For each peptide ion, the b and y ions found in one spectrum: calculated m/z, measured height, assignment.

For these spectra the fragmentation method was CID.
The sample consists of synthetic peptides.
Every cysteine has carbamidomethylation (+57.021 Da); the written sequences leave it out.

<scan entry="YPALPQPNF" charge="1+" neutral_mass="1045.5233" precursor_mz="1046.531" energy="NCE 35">
<mz_array>377.182 505.241 602.293 670.356 881.452</mz_array>
<intensity_array>44 2 100 24 15</intensity_array>
<annotation>"y3" "y4" "y5" "b6" "b8"</annotation>
</scan>

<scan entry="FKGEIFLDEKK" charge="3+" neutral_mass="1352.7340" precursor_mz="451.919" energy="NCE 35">
<mz_array>147.113 202.629 231.621 260.142 275.208 276.171 316.684 361.697 390.219 404.250 418.239 446.761 462.235 475.753 511.282 519.277 540.274 575.319 604.322 632.361 722.387 779.430 835.471 950.498 1079.541</mz_array>
<intensity_array>6 2 4 2 12 9 16 7 18 12 13 2 4 3 1 38 100 19 28 28 22 7 3 3 3</intensity_array>
<annotation>"y1" "y3^2+" "b4^2+" "y4^2+" "y2" "b2" "y5^2+" "b6^2+" "y6^2+" "y3" "b7^2+" "y7^2+" "b4" "b8^2+" "y8^2+" "y4" "b9^2+" "b5" "b10^2+" "y5" "b6" "y6" "b7" "b8" "b9"</annotation>
</scan>

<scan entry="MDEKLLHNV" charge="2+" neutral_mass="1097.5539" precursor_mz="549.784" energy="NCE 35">
<mz_array>232.129 241.640 247.075 252.610 362.229 365.694 369.188 376.117 426.751 434.223 482.272 484.264 491.245 504.212 595.356 617.296 723.451 730.380 852.494 867.439 967.521 981.482</mz_array>
<intensity_array>16 1 19 5 4 2 48 15 75 20 45 28 100 11 28 14 18 32 22 50 11 1</intensity_array>
<annotation>"y2" "y4^2+" "b2" "b4^2+" "y6^2+" "b6^2+" "y3" "b3" "y7^2+" "b7^2+" "y4" "y8^2+" "b8^2+" "b4" "y5" "b5" "y6" "b6" "y7" "b7" "y8" "b8"</annotation>
</scan>

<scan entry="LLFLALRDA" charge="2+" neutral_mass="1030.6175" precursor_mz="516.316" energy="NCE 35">
<mz_array>205.082 227.175 329.698 361.183 374.244 403.232 414.279 459.774 471.792 474.267 487.328 545.304 558.365 658.388 671.449 805.457 827.550 918.541 942.577</mz_array>
<intensity_array>13 30 9 27 28 24 7 15 37 47 25 65 31 41 18 100 39 2 4</intensity_array>
<annotation>"y2" "b2" "y6^2+" "y3" "b3" "y7^2+" "b7^2+" "y8^2+" "b8^2+" "y4" "b4" "y5" "b5" "y6" "b6" "y7" "b7" "y8" "b8"</annotation>
</scan>

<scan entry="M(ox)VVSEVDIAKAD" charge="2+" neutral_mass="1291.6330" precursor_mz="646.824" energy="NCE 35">
<mz_array>205.082 247.111 333.177 346.180 404.214 433.212 517.298 523.772 544.786 562.254 580.305 632.325 661.323 731.393 776.349 860.436 889.434 947.468 960.471 1046.536 1088.566 1145.605 1159.603</mz_array>
<intensity_array>7 25 41 52 40 4 17 2 33 10 100 32 15 22 13 12 30 77 67 53 20 1 1</intensity_array>
<annotation>"y2" "b2" "y3" "b3" "y4" "b4" "y5" "y10^2+" "b10^2+" "b5" "b11^2+" "y6" "b6" "y7" "b7" "y8" "b8" "y9" "b9" "y10" "b10" "y11" "b11"</annotation>
</scan>

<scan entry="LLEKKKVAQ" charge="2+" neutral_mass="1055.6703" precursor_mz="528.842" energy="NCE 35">
<mz_array>218.114 223.142 227.175 242.660 287.190 317.182 351.237 356.218 370.755 415.758 420.289 445.277 455.808 472.300 484.313 573.372 612.408 701.467 740.503 830.509 839.571 910.608 943.594</mz_array>
<intensity_array>19 2 33 7 1 5 15 17 7 43 12 38 70 98 35 60 16 100 22 83 40 78 4</intensity_array>
<annotation>"y2" "y4^2+" "b2" "b4^2+" "y5^2+" "y3" "y6^2+" "b3" "b6^2+" "y7^2+" "b7^2+" "y4" "b8^2+" "y8^2+" "b4" "y5" "b5" "y6" "b6" "y7" "b7" "b8" "y8"</annotation>
</scan>

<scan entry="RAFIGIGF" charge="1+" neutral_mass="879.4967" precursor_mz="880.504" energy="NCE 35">
<mz_array>336.192 375.214 393.213 488.298 506.297 545.319 653.366 658.404 715.425 724.403</mz_array>
<intensity_array>3 17 6 19 9 22 3 23 100 2</intensity_array>
<annotation>"y3" "b3" "y4" "b4" "y5" "b5" "y6" "b6" "b7" "y7"</annotation>
</scan>